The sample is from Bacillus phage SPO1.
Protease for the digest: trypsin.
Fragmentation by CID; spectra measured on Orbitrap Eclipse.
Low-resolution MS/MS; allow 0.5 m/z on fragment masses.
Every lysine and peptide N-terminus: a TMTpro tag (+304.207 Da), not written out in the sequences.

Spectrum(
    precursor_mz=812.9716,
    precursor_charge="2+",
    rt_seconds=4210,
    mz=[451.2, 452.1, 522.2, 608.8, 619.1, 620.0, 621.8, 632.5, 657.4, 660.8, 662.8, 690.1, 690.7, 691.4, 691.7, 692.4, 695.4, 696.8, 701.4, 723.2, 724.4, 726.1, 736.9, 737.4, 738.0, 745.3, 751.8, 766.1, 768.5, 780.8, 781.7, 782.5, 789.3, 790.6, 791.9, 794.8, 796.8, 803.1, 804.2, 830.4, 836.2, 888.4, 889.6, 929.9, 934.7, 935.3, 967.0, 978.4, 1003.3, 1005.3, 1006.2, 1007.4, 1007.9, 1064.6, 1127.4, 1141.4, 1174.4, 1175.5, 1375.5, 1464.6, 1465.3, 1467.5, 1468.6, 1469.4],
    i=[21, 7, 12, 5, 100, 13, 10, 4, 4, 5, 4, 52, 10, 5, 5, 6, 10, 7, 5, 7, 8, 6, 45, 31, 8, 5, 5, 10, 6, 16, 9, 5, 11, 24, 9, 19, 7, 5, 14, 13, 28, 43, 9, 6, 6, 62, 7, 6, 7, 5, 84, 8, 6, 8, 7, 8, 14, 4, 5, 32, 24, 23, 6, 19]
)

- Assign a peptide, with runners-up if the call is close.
  STEDVVAPAK
ID confidence: confident, 99%

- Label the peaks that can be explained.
  451.2 = y(1); 522.2 = y(2); 619.1 = y(3); 690.1 = y(4); 789.3 = y(5); 888.4 = y(6); 1003.3 = y(7); 736.9 = b(4); 836.2 = b(5); 935.3 = b(6); 1006.2 = b(7); 1174.4 = b(9); 978.4 = a(7); 452.1 = y(1) isotope; 620.0 = y(3) isotope; 889.6 = y(6) isotope; 1007.4 = b(7) isotope; 1175.5 = b(9) isotope

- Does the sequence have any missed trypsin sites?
  The peptide contains none.